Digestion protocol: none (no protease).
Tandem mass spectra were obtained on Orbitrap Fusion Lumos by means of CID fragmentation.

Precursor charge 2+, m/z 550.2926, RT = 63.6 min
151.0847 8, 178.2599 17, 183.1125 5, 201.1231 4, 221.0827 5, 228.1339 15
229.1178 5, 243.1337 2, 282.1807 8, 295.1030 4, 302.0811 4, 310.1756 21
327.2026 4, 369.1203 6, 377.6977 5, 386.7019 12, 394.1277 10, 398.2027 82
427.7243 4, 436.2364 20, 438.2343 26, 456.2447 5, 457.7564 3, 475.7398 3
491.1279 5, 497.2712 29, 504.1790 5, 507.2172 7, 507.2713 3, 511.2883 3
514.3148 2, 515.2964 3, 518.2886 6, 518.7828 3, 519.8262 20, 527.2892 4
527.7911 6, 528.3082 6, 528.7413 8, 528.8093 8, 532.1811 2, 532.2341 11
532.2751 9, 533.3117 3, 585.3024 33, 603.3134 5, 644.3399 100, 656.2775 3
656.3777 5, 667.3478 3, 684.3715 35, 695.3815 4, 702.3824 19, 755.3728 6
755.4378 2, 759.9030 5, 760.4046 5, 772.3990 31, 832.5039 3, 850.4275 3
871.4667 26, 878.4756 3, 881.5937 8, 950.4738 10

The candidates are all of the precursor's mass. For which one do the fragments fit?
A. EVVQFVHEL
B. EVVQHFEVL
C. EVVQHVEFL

Choice A, EVVQFVHEL.

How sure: 99%
Ions assigned:
mz,ion
201.12,a2
228.13,int. VQ
229.12,b2
243.13,y2-H2O
310.18,b3-H2O
327.20,int. VVQ
377.70,y6-H2O++
386.70,y6++
398.20,y3
427.72,y7-NH3++
436.24,y7++
438.23,b4-H2O
456.24,b4
475.74,b8-H2O++
497.27,y4
585.30,b5-H2O
603.31,b5
644.34,y5
684.37,b6-H2O
702.38,b6
755.37,y6-NH3
772.40,y6
871.47,y7
950.47,b8-H2O